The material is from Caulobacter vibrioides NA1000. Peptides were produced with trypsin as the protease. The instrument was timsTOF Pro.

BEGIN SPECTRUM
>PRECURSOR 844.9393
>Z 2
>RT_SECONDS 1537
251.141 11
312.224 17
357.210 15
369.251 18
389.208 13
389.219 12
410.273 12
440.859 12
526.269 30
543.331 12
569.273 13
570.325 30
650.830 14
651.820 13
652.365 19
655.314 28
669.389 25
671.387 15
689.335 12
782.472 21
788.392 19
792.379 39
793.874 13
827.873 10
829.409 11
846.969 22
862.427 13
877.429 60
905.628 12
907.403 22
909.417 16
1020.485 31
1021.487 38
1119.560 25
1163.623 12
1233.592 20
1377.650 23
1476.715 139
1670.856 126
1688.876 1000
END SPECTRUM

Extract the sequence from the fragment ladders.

The 2+ precursor ion, m/z 844.9393, has neutral mass 1687.864 Da.

y-ion series, C-terminus onward, starting at 19.018 (water plus a proton):
y 389.219: +370.201 = residues left unassigned
y 526.269: +137.050 = H
y 655.314: +129.045 = E
y 792.379: +137.065 = H
y 907.403: +115.024 = D
y 1020.485: +113.082 = L/I
y 1119.560: +99.075 = V
y 1233.592: +114.032 = N
y 1377.650: +144.058 = a gap that may be G + S (this step gives no order)
y 1476.715: +99.065 = V
Mass difference, last y ion to MH+: 212.16 = a gap that may be L/I + V (this step gives no order)

b ions in order from the N-terminus, measured from a proton (1.007):
b 312.224: +311.217 = residues left unassigned
b 369.251: +57.027 = G
b 570.325: +201.074 = a gap that may be N + S (this step gives no order)
b 669.389: +99.064 = V
b 782.472: +113.083 = L/I

Joining the ladders at b 369.251 and y 1233.592: 87.04 = S

Combined: <212.16>VGSNVLDHEH<370.201>. These steps give only the mass of each gap. Mass does not tell L from I, so L stands for either.

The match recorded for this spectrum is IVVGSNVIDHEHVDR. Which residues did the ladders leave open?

- IV: calculated 212.152, observed 212.16
- VDR: calculated 370.196, observed 370.201
Its calculated mass is 1687.864 Da, and the precursor gives 1687.864.

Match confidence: confident
Fragment matches: b3 (312.224), b4 (369.251), y3 (389.219), y4 (526.269), b6 (570.325), b12 2+ (650.830), y11-H2O 2+ (651.820), b7-NH3 (652.365), y5 (655.314), b7 (669.389), y12 2+ (689.335), b8 (782.472), y14 2+ (788.392), y6 (792.379), y7 (907.403), y8 (1020.485), y8 isotope (1021.487), y9 (1119.560), b11 (1163.623), y10 (1233.592), y12 (1377.650), y13 (1476.715), prec (1688.876)